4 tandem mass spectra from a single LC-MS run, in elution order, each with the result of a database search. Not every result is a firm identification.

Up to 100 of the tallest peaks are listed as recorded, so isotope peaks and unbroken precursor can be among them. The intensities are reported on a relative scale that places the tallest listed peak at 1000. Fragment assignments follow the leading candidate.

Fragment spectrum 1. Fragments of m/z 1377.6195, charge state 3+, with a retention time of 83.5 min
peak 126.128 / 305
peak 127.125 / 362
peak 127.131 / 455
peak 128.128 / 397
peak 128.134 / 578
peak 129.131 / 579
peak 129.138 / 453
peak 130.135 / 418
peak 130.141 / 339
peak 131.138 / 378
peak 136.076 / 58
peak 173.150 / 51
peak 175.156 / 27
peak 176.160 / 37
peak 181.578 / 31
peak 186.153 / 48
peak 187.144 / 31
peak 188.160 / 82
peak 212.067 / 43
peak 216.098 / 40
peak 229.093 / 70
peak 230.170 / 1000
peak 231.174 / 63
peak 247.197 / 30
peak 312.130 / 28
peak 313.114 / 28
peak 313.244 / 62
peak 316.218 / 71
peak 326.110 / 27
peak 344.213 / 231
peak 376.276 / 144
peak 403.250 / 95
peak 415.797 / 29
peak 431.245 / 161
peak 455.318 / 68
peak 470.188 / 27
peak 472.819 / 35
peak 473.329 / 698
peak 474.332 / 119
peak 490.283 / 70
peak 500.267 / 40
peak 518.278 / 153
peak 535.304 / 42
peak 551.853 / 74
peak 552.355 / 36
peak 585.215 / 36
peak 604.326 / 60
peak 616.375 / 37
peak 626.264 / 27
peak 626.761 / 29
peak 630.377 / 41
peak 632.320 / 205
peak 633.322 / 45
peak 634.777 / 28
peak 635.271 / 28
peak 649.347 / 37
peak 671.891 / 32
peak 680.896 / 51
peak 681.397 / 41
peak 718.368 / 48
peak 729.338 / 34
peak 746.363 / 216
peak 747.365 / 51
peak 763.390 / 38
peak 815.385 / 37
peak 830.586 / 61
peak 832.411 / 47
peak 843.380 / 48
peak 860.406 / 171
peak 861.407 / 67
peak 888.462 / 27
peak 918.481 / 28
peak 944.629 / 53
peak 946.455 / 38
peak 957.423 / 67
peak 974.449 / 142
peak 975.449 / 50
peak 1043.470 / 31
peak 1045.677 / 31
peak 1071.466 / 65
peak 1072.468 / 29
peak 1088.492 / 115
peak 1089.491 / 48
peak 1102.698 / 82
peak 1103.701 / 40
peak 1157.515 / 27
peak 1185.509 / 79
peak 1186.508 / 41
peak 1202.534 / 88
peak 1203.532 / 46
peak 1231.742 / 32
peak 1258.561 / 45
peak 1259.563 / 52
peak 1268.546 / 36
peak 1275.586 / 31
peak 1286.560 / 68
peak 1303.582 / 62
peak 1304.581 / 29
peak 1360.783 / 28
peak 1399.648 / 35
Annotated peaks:
376.28  y1
473.33  y2
830.59  y3
415.80  y3^2
944.63  y4
472.82  y4^2
1045.68  y5
1102.70  y6
551.85  y6^2
1231.74  y7
616.38  y7^2
1360.78  y8
680.90  y8^2
344.21  b1
431.25  b2
518.28  b3
632.32  b4
746.36  b5
860.41  b6
974.45  b7
1088.49  b8
1202.53  b9
1303.58  b10
455.32  y2-H2O
671.89  y8-H2O^2
918.48  y12-H3PO4^2
1259.56  y18-H3PO4^2
500.27  b3-H2O
729.34  b5-NH3
843.38  b6-NH3
957.42  b7-NH3
1071.47  b8-NH3
1185.51  b9-NH3
1286.56  b10-NH3
1399.65  b11-NH3
316.22  a1
403.25  a2
490.28  a3
604.33  a4
718.37  a5
832.41  a6
946.46  a7
1275.59  a10
216.10  internal-NT
229.09  internal-NN
630.38  internal-GTNK[+229.1629]
136.08  Imm-Y
230.17  whole tag
126.13  reporter
127.13  reporter
127.13  reporter
128.13  reporter
128.13  reporter
129.13  reporter
129.14  reporter
130.14  reporter
130.14  reporter
131.14  reporter
231.17  whole tag isotope
474.33  y2 isotope
552.36  y6^2 isotope
633.32  b4 isotope
681.40  y8^2 isotope
747.37  b5 isotope
861.41  b6 isotope
975.45  b7 isotope
1072.47  b8-NH3 isotope
1089.49  b8 isotope
1103.70  y6 isotope
1186.51  b9-NH3 isotope
1203.53  b9 isotope
1304.58  b10 isotope
Proposed sequence: [+229.1629]-NSSNNNNNNTIVDIS[+79.9663]DGDYT[+79.9663]NDEEGTNK[+229.1629]PK[+229.1629]
Probability correct: 75%
Other candidates: [+229.1629]-NSSNNNNNNTIVDIS[+79.9663]DGDY[+79.9663]TNDEEGTNK[+229.1629]PK[+229.1629] 15%; [+229.1629]-NSSNNNNNNTIVDISDGDY[+79.9663]T[+79.9663]NDEEGTNK[+229.1629]PK[+229.1629] 10%

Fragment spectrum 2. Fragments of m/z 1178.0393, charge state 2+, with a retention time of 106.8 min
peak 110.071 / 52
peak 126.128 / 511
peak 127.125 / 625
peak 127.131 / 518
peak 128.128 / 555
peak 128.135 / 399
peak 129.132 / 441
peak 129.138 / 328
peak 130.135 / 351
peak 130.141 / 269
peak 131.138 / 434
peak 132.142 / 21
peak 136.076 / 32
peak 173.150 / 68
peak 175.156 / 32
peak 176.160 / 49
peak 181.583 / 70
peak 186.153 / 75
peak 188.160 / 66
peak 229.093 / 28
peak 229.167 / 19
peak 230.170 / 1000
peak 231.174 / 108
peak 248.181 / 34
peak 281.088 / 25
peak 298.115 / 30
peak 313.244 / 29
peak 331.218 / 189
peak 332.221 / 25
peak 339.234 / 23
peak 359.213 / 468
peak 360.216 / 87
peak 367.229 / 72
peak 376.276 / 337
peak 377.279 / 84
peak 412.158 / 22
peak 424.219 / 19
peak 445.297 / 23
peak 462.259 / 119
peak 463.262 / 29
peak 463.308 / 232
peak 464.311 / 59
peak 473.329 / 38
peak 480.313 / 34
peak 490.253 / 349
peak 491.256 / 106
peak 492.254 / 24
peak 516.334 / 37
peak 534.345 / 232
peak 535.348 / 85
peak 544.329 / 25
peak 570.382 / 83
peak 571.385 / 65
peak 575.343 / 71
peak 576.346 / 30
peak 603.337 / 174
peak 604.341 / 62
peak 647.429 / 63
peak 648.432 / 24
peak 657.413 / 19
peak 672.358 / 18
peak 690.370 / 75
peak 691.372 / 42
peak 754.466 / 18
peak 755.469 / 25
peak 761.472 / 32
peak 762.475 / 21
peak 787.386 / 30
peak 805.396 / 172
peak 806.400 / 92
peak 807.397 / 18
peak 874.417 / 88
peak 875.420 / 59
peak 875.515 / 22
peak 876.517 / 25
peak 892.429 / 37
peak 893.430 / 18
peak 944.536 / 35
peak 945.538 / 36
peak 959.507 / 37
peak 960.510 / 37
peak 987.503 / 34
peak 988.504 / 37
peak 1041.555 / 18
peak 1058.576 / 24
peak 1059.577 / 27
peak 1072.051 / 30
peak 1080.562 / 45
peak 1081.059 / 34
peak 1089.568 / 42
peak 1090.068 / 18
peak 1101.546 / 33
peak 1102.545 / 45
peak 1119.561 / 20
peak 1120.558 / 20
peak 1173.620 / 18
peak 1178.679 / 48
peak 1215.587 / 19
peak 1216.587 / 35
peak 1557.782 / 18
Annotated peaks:
376.28  y1
463.31  y2
534.35  y3
647.43  y4
761.47  y5
875.52  y6
359.21  b1
490.25  b2
603.34  b3
690.37  b4
805.40  b5
445.30  y2-H2O
516.33  y3-H2O
944.54  y7-H3PO4
1058.58  y8-H3PO4
672.36  b4-H2O
787.39  b5-H2O
874.42  b6-H3PO4
987.50  b7-H3PO4
1101.55  b8-H3PO4
1215.59  b9-H3PO4
331.22  a1
462.26  a2
575.34  a3
229.09  internal-NN
281.09  internal-S[+79.9663]L
230.17  whole tag
126.13  reporter
127.13  reporter
127.13  reporter
128.13  reporter
128.14  reporter
129.13  reporter
129.14  reporter
130.14  reporter
130.14  reporter
131.14  reporter
132.14  reporter isotope
231.17  whole tag isotope
332.22  a1 isotope
360.22  b1 isotope
377.28  y1 isotope
463.26  a2 isotope
464.31  y2 isotope
491.26  b2 isotope
535.35  y3 isotope
576.35  a3 isotope
604.34  b3 isotope
648.43  y4 isotope
691.37  b4 isotope
762.48  y5 isotope
806.40  b5 isotope
807.40  b5 2nd isotope
875.42  b6-H3PO4 isotope
945.54  y7-H3PO4 isotope
988.50  b7-H3PO4 isotope
1059.58  y8-H3PO4 isotope
1102.55  b8-H3PO4 isotope
Proposed sequence: [+229.1629]-EMLSDS[+79.9663]LNNS[+79.9663]NNIASK[+229.1629]
Probability correct: 99%

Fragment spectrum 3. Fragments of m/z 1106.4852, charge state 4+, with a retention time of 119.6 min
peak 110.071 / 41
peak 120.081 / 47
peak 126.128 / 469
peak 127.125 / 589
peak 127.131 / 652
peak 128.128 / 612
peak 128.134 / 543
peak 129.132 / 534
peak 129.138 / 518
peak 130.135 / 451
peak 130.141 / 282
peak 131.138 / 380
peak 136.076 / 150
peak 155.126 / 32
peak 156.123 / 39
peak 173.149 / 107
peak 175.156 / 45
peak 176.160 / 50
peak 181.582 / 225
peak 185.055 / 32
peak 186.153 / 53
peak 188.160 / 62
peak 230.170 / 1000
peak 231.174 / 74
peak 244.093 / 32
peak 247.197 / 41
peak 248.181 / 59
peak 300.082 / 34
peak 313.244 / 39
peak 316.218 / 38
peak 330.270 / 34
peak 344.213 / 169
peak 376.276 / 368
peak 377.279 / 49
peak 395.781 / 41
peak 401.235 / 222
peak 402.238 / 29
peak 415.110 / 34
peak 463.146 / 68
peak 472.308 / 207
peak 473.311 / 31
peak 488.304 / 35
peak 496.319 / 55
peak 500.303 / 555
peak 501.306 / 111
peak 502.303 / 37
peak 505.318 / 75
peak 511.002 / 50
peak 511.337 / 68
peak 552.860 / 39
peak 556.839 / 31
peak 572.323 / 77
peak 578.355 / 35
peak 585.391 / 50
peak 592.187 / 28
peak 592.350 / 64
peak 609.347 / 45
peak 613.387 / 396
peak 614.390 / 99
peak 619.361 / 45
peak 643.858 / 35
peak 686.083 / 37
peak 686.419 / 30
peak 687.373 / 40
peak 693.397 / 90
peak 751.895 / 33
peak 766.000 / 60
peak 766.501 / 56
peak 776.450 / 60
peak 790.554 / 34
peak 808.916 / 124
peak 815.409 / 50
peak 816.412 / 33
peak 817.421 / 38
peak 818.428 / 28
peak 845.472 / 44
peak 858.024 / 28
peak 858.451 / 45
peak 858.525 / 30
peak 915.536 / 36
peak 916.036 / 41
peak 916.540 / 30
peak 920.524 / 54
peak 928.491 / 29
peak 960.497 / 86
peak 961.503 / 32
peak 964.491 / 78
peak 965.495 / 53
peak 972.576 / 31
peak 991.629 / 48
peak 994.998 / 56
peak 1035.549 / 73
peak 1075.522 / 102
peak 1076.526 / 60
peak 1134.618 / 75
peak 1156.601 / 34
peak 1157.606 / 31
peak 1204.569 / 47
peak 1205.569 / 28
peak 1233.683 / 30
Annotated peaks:
376.28  y1
505.32  y2
619.36  y3
344.21  b1
572.32  b3
815.41  b5
928.49  b6
1156.60  b8
817.42  y5-H3PO4
964.49  y6-H3PO4
316.22  a1
120.08  Imm-F
136.08  Imm-Y
230.17  whole tag
126.13  reporter
127.13  reporter
127.13  reporter
128.13  reporter
128.13  reporter
129.13  reporter
129.14  reporter
130.14  reporter
130.14  reporter
131.14  reporter
231.17  whole tag isotope
377.28  y1 isotope
816.41  b5 isotope
818.43  y5-H3PO4 isotope
965.50  y6-H3PO4 isotope
1157.61  b8 isotope
Proposed sequence: [+229.1629]-NIDNELIDDRYNESNNNC[+57.0215]SETS[+79.9663]NNLLFS[+79.9663]ENEK[+229.1629]
Probability correct: 20%
Other candidates: [+229.1629]-NIDNELIDDRY[+79.9663]NESNNNC[+57.0215]SETSNNLLFS[+79.9663]ENEK[+229.1629] 20%; [+229.1629]-NIDNELIDDRYNESNNNC[+57.0215]S[+79.9663]ETSNNLLFS[+79.9663]ENEK[+229.1629] 15%; [+229.1629]-NIDNELIDDRYNES[+79.9663]NNNC[+57.0215]SETSNNLLFS[+79.9663]ENEK[+229.1629] 15%

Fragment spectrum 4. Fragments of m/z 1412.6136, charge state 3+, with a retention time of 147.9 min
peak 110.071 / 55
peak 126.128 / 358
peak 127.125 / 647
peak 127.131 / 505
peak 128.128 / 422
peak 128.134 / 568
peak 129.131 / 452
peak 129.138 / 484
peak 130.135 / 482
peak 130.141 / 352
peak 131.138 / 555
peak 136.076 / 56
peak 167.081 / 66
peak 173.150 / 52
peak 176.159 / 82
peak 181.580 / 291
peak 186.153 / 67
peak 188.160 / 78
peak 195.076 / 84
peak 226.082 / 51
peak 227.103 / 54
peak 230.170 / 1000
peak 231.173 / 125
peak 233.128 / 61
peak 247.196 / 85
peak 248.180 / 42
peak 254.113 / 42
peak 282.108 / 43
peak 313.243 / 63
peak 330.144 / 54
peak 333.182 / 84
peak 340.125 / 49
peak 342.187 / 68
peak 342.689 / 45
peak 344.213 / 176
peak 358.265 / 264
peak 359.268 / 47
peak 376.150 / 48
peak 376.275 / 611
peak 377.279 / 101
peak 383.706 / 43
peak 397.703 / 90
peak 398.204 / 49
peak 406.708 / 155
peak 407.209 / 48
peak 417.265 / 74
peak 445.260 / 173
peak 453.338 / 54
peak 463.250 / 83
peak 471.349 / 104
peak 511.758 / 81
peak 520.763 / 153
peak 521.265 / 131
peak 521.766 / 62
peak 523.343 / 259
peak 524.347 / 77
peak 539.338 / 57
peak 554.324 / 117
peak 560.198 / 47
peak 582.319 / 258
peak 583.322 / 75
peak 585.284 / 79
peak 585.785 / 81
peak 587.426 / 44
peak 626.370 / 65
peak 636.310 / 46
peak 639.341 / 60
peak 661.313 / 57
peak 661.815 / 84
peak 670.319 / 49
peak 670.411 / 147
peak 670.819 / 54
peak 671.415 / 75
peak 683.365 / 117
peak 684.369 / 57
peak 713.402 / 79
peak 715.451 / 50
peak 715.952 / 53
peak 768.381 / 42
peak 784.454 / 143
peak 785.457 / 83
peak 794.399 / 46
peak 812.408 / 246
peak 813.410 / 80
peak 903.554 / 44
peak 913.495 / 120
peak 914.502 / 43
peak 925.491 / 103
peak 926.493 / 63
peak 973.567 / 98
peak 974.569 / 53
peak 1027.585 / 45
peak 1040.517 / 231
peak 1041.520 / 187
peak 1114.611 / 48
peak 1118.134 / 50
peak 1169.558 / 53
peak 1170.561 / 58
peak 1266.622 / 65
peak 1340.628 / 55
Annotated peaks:
376.28  y1
523.34  y2
670.41  y3
784.45  y4
913.50  y5
344.21  b1
445.26  b2
582.32  b3
683.37  b4
342.19  b4^2
812.41  b5
406.71  b5^2
925.49  b6
463.25  b6^2
1040.52  b7
520.76  b7^2
1169.56  b8
585.28  b8^2
358.27  y1-H2O
333.18  b4-H2O^2
794.40  b5-H2O
397.70  b5-H2O^2
511.76  b7-H2O^2
670.32  b10-H3PO4^2
417.27  a2
554.32  a3
376.15  internal-PYD
110.07  Imm-H
136.08  Imm-Y
230.17  whole tag
126.13  reporter
127.13  reporter
127.13  reporter
128.13  reporter
128.13  reporter
129.13  reporter
129.14  reporter
130.14  reporter
130.14  reporter
131.14  reporter
231.17  whole tag isotope
342.69  b4^2 isotope
359.27  y1-H2O isotope
377.28  y1 isotope
398.20  b5-H2O^2 isotope
407.21  b5^2 isotope
521.27  b7^2 isotope
521.77  b7^2 2nd isotope
524.35  y2 isotope
583.32  b3 isotope
585.79  b8^2 isotope
670.82  b10-H3PO4^2 isotope
671.42  y3 isotope
684.37  b4 isotope
785.46  y4 isotope
813.41  b5 isotope
914.50  y5 isotope
926.49  b6 isotope
1041.52  b7 isotope
1170.56  b8 isotope
Proposed sequence: [+229.1629]-NTHTELDET[+79.9663]SIQNNLDS[+79.9663]PYDDDSESLENFFK[+229.1629]
Probability correct: 50%
Other candidates: [+229.1629]-NTHTELDETS[+79.9663]IQNNLDS[+79.9663]PYDDDSESLENFFK[+229.1629] 20%; [+229.1629]-NTHTELDET[+79.9663]SIQNNLDSPYDDDS[+79.9663]ESLENFFK[+229.1629] 10%

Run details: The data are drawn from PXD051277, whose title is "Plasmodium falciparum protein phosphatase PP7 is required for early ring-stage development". The material is from Plasmodium falciparum 3D7. Saponin-lysed schizont pellets, urea lysis, LysC/trypsin digestion, TMT10plex labelling and pooling, SMOAC (TiO2 then Fe-NTA) phosphopeptide enrichment, basic reversed-phase fractionation; Orbitrap Eclipse with HCD MS2 or SPS-MS3 acquisition. Sample conditions: strain: 3D7 DiCre PP7-HA:loxP; material: schizonts (saponin-lysed parasite pellet); medium: RPMI 1640 with Albumax II in human erythrocytes; extract: SMOAC phosphopeptide enrichment, basic reversed-phase fractionation; tmt channels: vehicle (DMSO) vs rapamycin-induced PP7 disruption, 5 each; fraction: fraction 4. The peptides result from digestion with trypsin. MS instrument: Orbitrap Eclipse | fragmentation: HCD.